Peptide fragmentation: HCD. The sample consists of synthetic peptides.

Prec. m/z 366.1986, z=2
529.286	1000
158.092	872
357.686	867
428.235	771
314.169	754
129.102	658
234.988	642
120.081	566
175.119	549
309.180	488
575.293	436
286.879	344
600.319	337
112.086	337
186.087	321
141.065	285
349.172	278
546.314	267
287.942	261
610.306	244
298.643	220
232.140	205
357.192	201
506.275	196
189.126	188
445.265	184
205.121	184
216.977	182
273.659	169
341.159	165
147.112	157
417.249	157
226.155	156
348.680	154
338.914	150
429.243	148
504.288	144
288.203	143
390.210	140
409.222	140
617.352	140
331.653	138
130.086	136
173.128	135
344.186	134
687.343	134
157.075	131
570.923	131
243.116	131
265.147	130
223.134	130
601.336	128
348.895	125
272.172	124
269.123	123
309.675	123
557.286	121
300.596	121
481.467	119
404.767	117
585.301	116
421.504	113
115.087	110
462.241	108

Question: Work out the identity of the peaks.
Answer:
y1+: 175.119
y2+: 232.140
y4+: 445.265
y4++: 223.134
y5+: 546.314
y5++: 273.659
y6+: 617.352
y6++: 309.180
b2+: 186.087
b6+: 557.286
y4-NH3+: 428.235
y5-NH3+: 529.286
y5-NH3++: 265.147
y6-NH3+: 600.319
b3-H2O+: 269.123
a2+: 158.092
precursor-H2O++: 357.192
precursor-NH3++: 357.686
Imm-R-NH3: 112.086

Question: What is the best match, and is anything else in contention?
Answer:
1. NATGRGR | 0.90

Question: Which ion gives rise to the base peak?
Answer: At m/z 529.286 the ion is y5-NH3+, which denotes the last 5 residues (TGRGR), charge 1+ after loss of ammonia.

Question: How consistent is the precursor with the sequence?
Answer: The error is -1.1 ppm, given a calculated m/z of 366.1990.

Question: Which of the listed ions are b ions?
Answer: b2 and b6.

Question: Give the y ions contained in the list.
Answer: y1, y2, y4, y5 and y6.